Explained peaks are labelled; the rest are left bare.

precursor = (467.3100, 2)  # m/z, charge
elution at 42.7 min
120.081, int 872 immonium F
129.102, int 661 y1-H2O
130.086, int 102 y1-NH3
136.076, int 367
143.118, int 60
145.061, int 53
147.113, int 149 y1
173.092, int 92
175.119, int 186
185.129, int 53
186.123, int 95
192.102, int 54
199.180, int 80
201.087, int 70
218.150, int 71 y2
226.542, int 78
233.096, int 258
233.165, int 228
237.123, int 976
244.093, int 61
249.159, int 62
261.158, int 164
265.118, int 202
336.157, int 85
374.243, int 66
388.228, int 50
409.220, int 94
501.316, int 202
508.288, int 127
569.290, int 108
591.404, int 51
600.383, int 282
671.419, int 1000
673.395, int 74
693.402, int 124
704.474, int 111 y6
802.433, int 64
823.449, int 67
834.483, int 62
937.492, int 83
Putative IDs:
#1 TKIFLIAK (90%)
Modifications: none
Monoisotopic mass: 932.6059 Da
Precursor error: -0.5 ppm
Explained intensity: 26%
Measured neutral mass: 932.605 Da
Apparently also in the isolation window: TYAVINVR, 2+, precursor 468.27. Ions: y1 175.119, b2 265.118, b3 336.157, y3 388.228, y4 501.316, y5 600.383, y6 671.419, y7 834.483

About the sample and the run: Derived from Fervidobacterium pennivorans DSM 9078. Recorded for this sample: strain: DSM 9078; genome: CP003260. Protein digestion was performed with trypsin. Mass spectrometer used: Orbitrap Exploris 480.